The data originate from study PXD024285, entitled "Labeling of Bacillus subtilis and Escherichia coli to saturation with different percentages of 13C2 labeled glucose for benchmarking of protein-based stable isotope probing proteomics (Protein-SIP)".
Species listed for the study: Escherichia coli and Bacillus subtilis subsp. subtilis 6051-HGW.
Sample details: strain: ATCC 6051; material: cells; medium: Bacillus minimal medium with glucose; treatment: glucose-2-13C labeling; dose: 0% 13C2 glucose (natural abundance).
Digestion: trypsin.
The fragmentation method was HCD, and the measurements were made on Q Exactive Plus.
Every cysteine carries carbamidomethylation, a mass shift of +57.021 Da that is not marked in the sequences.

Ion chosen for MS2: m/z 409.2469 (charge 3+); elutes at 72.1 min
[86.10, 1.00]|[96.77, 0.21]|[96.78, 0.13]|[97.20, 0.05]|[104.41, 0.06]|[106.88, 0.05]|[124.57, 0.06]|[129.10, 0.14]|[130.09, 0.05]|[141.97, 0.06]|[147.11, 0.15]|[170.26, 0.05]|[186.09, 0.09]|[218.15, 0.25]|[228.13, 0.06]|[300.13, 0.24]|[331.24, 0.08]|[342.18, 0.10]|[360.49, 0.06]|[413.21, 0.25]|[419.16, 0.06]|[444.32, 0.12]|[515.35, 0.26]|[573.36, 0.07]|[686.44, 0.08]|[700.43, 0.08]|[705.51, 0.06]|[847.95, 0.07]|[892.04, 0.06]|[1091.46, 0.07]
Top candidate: INNALGQALLAK
Estimated confidence: 99%
Not ruled out: nothing close
Modified residues: none
Monoisotopic mass: 1224.7190 Da
Bond coverage: 9 of 11
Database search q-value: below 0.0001
Taxon: Bacillus subtilis
Residues whose order the peaks leave open: I1-N2, G6-Q7
Marked peaks:
147.11	y1+
218.15	y2+
331.24	y3+
444.32	y4+
515.35	y5+
700.43	y7+
228.13	b2+
342.18	b3+
413.21	b4+
129.10	y1-H2O+
130.09	y1-NH3+
186.09	int(NA)
300.13	int(NNA)
86.10	Imm-L/I